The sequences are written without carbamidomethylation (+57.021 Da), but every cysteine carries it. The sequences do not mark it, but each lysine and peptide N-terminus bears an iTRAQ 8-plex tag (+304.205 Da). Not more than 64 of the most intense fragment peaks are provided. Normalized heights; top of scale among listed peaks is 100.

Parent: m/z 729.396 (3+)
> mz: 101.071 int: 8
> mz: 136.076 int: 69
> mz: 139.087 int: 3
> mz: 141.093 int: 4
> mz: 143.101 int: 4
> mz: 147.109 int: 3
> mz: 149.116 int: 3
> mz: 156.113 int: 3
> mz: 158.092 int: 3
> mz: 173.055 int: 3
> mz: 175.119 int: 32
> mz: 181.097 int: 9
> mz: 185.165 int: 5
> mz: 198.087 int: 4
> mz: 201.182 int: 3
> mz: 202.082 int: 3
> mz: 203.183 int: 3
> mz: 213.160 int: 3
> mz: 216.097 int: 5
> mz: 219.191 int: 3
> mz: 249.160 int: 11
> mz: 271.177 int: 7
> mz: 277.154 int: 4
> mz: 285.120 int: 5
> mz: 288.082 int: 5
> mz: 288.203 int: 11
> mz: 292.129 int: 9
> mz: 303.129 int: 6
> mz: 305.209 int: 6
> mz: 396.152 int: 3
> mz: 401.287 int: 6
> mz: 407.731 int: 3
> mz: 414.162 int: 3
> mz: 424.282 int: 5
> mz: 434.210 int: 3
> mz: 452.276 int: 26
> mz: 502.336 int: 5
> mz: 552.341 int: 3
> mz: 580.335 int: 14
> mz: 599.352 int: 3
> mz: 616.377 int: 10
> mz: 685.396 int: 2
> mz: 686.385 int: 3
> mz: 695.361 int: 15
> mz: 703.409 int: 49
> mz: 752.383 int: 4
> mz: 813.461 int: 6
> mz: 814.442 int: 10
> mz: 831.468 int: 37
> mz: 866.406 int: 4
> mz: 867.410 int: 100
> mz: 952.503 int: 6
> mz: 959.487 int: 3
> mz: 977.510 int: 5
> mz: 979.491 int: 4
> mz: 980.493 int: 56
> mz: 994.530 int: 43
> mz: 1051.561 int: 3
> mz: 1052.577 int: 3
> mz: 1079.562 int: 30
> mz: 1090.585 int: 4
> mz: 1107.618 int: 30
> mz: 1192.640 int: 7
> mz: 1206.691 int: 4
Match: FQDGDLVLYQSNTILR (prob. 99%)
Modified residues: only the fixed ones | Formula: C91[13C]7H156N25[15N]O30 | Bond coverage: 15 of 15 | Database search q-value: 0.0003
What each peak is: 101.071: immonium Q; 136.076: immonium Y; 158.092: y1-NH3+; 173.055: internal-DG; 175.119: y1+; 185.165: internal-LV-CO; 198.087: internal-QS-H2O; 202.082: internal-SN; 213.160: internal-LV; 216.097: internal-QS; 249.160: internal-LY-CO; 271.177: y2-NH3+; 277.154: internal-LY; 285.120: internal-SNT-H2O; 288.082: internal-DGD; 288.203: y2+; 292.129: internal-YQ; 303.129: internal-SNT; 401.287: y3+; 407.731: y7-NH3++; 424.282: a1+; 452.276: b1+; 502.336: y4+; 552.341: a2+; 580.335: b2+; 599.352: y5-NH3+; 616.377: y5+; 685.396: y6-H2O+; 686.385: y6-NH3+; 695.361: b3+; 703.409: y6+; 752.383: b4+; 813.461: y7-H2O+; 814.442: y7-NH3+; 831.468: y7+; 867.410: b5+; 952.503: a6+; 977.510: y8-NH3+; 980.493: b6+; 994.530: y8+; 1079.562: b7+; 1090.585: y9-NH3+; 1107.618: y9+; 1192.640: b8+; 1206.691: y10+

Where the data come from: The enzyme used for digestion was trypsin. Data were collected on Q Exactive.